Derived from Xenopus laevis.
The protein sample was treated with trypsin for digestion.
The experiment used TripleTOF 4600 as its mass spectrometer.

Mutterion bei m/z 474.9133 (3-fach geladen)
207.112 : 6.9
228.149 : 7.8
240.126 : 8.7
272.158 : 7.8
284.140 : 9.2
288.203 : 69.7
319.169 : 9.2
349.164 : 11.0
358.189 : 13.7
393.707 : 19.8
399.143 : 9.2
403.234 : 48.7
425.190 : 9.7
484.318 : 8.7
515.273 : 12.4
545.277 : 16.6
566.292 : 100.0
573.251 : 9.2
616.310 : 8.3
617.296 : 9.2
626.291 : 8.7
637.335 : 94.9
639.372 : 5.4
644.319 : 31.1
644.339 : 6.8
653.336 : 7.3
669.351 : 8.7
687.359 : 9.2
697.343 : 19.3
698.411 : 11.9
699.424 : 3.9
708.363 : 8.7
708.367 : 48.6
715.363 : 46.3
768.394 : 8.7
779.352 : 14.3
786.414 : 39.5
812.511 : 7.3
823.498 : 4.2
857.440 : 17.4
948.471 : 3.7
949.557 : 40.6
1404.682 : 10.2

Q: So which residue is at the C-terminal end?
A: It is arginine (R).

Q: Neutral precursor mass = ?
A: 1421.718 Da, obtained as 3 × (m/z − 1.00728).

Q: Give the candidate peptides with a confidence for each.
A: VKETGEAAAYDIR
Estimated probability: 99%
Could also be: none

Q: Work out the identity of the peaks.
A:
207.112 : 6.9 ?
228.149 : 7.8 ?
240.126 : 8.7 ?
272.158 : 7.8 ?
284.140 : 9.2 ?
288.203 : 69.7 y2+
319.169 : 9.2 y5++
349.164 : 11.0 ?
358.189 : 13.7 b7++
393.707 : 19.8 b8++
399.143 : 9.2 ?
403.234 : 48.7 y3+
425.190 : 9.7 ?
484.318 : 8.7 ?
515.273 : 12.4 b5+
545.277 : 16.6 ?
566.292 : 100.0 y4+
573.251 : 9.2 ?
616.310 : 8.3 ?
617.296 : 9.2 ?
626.291 : 8.7 ?
637.335 : 94.9 y5+
639.372 : 5.4 ?
644.319 : 31.1 b6+
644.339 : 6.8 ?
653.336 : 7.3 y12-H2O++
669.351 : 8.7 ?
687.359 : 9.2 ?
697.343 : 19.3 b7-H2O+
698.411 : 11.9 ?
699.424 : 3.9 ?
708.363 : 8.7 ?
708.367 : 48.6 y6+
715.363 : 46.3 b7+
768.394 : 8.7 b8-H2O+
779.352 : 14.3 ?
786.414 : 39.5 b8+
812.511 : 7.3 ?
823.498 : 4.2 ?
857.440 : 17.4 b9+
948.471 : 3.7 ?
949.557 : 40.6 ?
1404.682 : 10.2 ?